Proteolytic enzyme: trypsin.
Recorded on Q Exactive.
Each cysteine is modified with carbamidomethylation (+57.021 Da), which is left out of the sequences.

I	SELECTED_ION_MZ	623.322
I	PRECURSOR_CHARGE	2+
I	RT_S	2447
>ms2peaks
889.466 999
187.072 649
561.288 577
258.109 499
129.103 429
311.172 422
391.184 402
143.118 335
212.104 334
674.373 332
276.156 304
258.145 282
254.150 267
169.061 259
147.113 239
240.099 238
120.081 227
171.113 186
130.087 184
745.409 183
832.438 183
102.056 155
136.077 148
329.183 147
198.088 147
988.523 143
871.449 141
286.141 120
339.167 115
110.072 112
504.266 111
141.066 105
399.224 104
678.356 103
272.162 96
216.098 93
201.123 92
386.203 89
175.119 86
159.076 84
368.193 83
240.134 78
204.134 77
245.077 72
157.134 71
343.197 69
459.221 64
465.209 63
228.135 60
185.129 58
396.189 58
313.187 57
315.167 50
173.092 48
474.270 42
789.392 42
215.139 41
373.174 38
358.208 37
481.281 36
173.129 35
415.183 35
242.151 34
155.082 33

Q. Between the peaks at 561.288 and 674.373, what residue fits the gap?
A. Observed difference: 113.085. Matching residue: leucine or isoleucine (L/I). Residue mass: 113.084.

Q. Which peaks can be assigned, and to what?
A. 147.11 (y1), 276.16 (y2), 391.18 (y3), 504.27 (y4), 561.29 (y5), 674.37 (y6), 745.41 (y7), 832.44 (y8), 889.47 (y9), 988.52 (y10), 187.07 (b2), 258.11 (b3), 129.10 (y1-H2O), 130.09 (y1-NH3), 258.15 (y2-H2O), 373.17 (y3-H2O), 871.45 (y9-H2O), 169.06 (b2-H2O), 240.10 (b3-H2O), 339.17 (b4-H2O), 396.19 (b5-H2O), 102.06 (a1), 159.08 (a2), 143.12 (internal-AV-CO), 157.13 (internal-AL-CO), 171.11 (internal-AV), 185.13 (internal-AL), 198.09 (internal-GSA-H2O), 216.10 (internal-GSA), 228.14 (internal-GAV), 242.15 (internal-ALG), 245.08 (internal-DE), 254.15 (internal-SAL-H2O), 272.16 (internal-SAL), 286.14 (internal-GLD), 315.17 (internal-AVGS), 329.18 (internal-GSAL), 399.22 (internal-LGLD), 415.18 (internal-GLDE)

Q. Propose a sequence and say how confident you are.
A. EGAVGSALGLDEK [high]